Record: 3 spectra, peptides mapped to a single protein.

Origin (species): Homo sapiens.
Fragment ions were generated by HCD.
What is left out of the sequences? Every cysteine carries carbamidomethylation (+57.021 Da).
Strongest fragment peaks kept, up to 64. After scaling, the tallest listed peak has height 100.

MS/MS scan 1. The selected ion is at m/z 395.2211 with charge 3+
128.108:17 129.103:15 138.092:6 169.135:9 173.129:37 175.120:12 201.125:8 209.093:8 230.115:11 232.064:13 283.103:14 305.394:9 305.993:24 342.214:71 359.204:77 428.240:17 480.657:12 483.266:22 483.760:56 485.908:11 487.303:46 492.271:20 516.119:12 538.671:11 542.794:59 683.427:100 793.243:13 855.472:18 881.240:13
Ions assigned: [(175.120, "y1 +R"), (359.204, "y3 +PS"), (487.303, "y4 +K"), (683.427, "y6 +PV"), (342.214, "y6++"), (855.472, "y8 +GD"), (428.240, "y8++"), (492.271, "y9++ +Q"), (542.794, "y10++ +T"), (201.125, "b2 +VT"), (483.266, "y9-H2O++"), (483.760, "y9-NH3++"), (173.129, "a2"), (230.115, "internal TQ")]
Candidates:
* VTQGDPVKPSR: 0.99

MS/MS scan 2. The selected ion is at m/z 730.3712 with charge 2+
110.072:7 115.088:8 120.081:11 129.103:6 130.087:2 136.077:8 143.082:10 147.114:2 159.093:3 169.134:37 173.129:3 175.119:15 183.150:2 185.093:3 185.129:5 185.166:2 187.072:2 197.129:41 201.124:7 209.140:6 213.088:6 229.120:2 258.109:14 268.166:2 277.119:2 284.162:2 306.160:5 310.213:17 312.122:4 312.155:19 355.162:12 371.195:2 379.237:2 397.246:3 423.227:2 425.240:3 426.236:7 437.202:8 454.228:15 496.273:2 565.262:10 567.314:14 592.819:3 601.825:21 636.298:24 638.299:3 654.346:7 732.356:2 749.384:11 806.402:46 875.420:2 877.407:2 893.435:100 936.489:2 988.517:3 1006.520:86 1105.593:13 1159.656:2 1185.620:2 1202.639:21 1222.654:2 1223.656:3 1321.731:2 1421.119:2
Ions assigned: [(175.119, "y1 +R"), (306.160, "y2 +M"), (437.202, "y3 +M"), (565.262, "y4 +Q"), (636.298, "y5 +A"), (749.384, "y6 +L"), (806.402, "y7 +G"), (893.435, "y8 +S"), (1006.520, "y9 +L"), (1105.593, "y10 +V"), (1202.639, "y11 +P"), (601.825, "y11++"), (143.082, "b2 +AA"), (258.109, "b3 +D"), (355.162, "b4 +P"), (454.228, "b5 +V"), (567.314, "b6 +L"), (654.346, "b7 +S"), (732.356, "y6-NH3"), (875.420, "y8-H2O"), (988.517, "y9-H2O"), (1185.620, "y11-NH3"), (592.819, "y11-H2O++"), (115.088, "a2"), (426.236, "a5"), (169.134, "internal PV-CO"), (173.129, "internal LS-CO"), (185.093, "internal DP-CO"), (185.129, "internal LA"), (187.072, "internal AD"), (197.129, "internal PV"), (201.124, "internal LS"), (213.088, "internal DP"), (310.213, "internal PVL"), (312.155, "internal DPV"), (397.246, "internal PVLS"), (425.240, "internal DPVL")]
Candidates:
* AADPVLSGLAQMMR: 0.90

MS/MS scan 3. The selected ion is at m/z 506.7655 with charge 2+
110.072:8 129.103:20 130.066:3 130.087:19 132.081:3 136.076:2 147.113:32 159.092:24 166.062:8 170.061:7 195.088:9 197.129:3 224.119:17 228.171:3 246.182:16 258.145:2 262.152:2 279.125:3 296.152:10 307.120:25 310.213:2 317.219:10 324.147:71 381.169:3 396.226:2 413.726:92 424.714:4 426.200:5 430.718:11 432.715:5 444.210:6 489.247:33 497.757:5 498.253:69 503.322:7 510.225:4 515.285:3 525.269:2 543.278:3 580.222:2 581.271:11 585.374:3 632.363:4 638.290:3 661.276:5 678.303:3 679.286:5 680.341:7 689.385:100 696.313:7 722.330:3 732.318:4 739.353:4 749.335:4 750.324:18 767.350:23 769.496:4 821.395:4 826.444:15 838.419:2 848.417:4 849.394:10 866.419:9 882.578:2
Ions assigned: [(147.113, "y1 +K"), (246.182, "y2 +V"), (317.219, "y3 +A"), (503.322, "y5 +SV"), (632.363, "y6 +E"), (689.385, "y7 +G"), (826.444, "y8 +H"), (413.726, "y8++"), (324.147, "b2 +WH"), (381.169, "b3 +G"), (696.313, "b6 +ESV"), (767.350, "b7 +A"), (866.419, "b8 +V"), (129.103, "y1-H2O"), (130.087, "y1-NH3"), (228.171, "y2-H2O"), (678.303, "b6-H2O"), (749.335, "b7-H2O"), (296.152, "a2"), (739.353, "a7"), (838.419, "a8"), (497.757, "precursor-H2O++"), (498.253, "precursor-NH3++"), (195.088, "internal HG"), (258.145, "internal SVA"), (110.072, "imm H"), (159.092, "imm W")]
Candidates:
* WHGESVAVK: 0.99

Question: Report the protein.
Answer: Activin receptor type-1-like (ACVRL1, P37023).

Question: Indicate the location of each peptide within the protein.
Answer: VTQGDPVKPSR (18-28), WHGESVAVK (221-229), AADPVLSGLAQMMR (456-469).

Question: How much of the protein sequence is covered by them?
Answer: 7% of the sequence (34 out of 503 residues).